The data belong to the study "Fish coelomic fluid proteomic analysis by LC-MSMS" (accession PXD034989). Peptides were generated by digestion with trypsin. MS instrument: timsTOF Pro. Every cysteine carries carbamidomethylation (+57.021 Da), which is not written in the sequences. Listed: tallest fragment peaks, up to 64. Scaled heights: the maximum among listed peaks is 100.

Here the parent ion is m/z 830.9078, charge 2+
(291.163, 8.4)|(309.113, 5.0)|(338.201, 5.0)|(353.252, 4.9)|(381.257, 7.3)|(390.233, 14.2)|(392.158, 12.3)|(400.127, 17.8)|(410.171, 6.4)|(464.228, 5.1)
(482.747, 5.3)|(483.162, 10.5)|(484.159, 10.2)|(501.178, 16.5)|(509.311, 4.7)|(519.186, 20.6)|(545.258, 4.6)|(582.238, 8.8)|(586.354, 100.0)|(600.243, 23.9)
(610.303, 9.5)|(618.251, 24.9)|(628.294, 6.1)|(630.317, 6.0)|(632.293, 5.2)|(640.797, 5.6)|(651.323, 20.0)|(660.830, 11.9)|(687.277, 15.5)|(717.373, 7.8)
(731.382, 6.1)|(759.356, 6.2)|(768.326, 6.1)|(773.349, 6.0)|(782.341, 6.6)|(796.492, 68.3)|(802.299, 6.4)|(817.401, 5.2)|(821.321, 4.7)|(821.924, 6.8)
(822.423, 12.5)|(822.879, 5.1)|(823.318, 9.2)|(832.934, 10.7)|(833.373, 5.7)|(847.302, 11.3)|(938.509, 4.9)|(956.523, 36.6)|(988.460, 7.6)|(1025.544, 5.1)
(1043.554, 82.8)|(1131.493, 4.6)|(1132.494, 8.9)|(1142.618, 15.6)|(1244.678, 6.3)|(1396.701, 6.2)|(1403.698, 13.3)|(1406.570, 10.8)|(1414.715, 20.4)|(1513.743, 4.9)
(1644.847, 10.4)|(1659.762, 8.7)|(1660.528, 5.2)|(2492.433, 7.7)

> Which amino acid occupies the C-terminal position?
Lysine, written K.

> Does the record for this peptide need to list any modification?
No, nothing to report.

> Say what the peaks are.
m/z 291.163: y3
m/z 390.233: y4
m/z 586.354: y6
m/z 796.492: y8
m/z 956.523: y9
m/z 1043.554: y10
m/z 1142.618: y11
m/z 1403.698: y13
m/z 519.186: b4
m/z 618.251: b5
m/z 938.509: y9-H2O
m/z 1025.544: y10-H2O
m/z 1513.743: y14-H2O
m/z 400.127: b3-H2O
m/z 501.178: b4-H2O
m/z 600.243: b5-H2O
m/z 687.277: b6-H2O
m/z 847.302: b7-H2O

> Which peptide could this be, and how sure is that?
EQCTVSCPIPVVSGK
Conf.: very strong, 99%

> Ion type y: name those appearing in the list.
y3, y4, y6, y8, y9, y10, y11 and y13.